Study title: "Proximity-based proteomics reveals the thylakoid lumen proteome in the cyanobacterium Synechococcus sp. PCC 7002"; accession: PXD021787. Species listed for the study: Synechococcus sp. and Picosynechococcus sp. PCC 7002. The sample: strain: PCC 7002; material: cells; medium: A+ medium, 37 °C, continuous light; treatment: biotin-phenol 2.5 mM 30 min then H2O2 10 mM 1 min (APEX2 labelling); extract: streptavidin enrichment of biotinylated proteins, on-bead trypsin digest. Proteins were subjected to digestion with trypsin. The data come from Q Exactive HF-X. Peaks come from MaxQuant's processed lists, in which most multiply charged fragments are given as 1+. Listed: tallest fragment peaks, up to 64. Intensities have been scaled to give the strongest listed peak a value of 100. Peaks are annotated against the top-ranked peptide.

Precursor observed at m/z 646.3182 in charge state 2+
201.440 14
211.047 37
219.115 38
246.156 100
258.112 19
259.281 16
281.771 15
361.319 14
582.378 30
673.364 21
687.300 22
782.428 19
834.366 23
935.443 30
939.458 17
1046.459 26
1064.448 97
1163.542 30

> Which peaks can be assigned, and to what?
246.156: y2
687.300: y5
834.366: y6
935.443: y7
1064.448: y8
1163.542: y9
1046.459: y8-H2O

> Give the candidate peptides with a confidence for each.
- KVETFYYDAR (99%)

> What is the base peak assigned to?
The signal at m/z 246.156 corresponds to y2, namely the last 2 residues (AR), charge 1+.

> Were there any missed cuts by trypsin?
1 altogether: after K1.